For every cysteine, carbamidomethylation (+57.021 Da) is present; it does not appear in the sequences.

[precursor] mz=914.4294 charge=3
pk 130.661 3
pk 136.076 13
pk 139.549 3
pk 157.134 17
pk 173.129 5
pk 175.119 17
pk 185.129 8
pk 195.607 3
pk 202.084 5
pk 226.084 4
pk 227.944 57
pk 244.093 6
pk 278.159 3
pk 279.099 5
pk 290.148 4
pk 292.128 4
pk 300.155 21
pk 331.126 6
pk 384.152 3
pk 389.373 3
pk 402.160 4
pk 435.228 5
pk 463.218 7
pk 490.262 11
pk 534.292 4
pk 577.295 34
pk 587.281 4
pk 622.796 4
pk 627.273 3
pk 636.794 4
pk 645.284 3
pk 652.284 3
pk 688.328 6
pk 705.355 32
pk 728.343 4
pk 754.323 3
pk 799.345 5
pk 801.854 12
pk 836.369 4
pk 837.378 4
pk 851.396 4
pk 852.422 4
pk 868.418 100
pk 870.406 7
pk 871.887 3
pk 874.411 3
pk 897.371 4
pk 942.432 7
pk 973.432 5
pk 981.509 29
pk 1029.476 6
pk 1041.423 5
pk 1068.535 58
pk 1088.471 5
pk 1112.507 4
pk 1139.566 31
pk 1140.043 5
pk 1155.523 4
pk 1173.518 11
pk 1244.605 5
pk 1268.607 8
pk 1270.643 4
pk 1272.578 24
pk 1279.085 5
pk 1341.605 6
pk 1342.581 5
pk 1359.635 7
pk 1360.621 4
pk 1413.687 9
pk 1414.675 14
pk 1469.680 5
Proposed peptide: ALDYVQDHSSGVSNEASIYQSSIDR, probability 99%
Modified residues: none
Cleavages seen: 18 of 24
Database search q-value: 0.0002
Labelled peaks: 136.076 -> imm. Y | 157.134 -> a2+ | 175.119 -> y1+ | 185.129 -> b2+ | 202.084 -> int SN | 244.093 -> int QD | 279.099 -> int DY | 290.148 -> y2+ | 292.128 -> int YQ | 300.155 -> b3+ | 331.126 -> int SNE | 402.160 -> int SNEA | 435.228 -> a4+ | 463.218 -> b4+ | 490.262 -> y4+ | 577.295 -> y5+ | 636.794 -> b12++ | 688.328 -> y6-NH3+ | 705.355 -> y6+ | 728.343 -> b14-H2O++ | 801.854 -> b15++ | 837.378 -> b16++ | 851.396 -> y7-NH3+ | 868.418 -> y7+ | 871.887 -> b17-H2O++ | 942.432 -> b8+ | 981.509 -> y8+ | 1029.476 -> b9+ | 1068.535 -> y9+ | 1139.566 -> y10+ | 1140.043 -> y21++ | 1155.523 -> b11-H2O+ | 1173.518 -> b11+ | 1268.607 -> y11+ | 1272.578 -> b12+ | 1279.085 -> y23++ | 1341.605 -> b13-H2O+ | 1342.581 -> b13-NH3+ | 1359.635 -> b13+ | 1469.680 -> y13+

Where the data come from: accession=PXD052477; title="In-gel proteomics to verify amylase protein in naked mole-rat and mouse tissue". Species listed for the study: Mus musculus and Heterocephalus glaber. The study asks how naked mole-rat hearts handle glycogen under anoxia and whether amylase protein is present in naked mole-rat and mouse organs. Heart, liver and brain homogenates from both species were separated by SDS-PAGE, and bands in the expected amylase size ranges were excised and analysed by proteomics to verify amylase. Proteins were proteolysed with trypsin. MS instrument: Orbitrap Exploris 480 | fragmentation: HCD.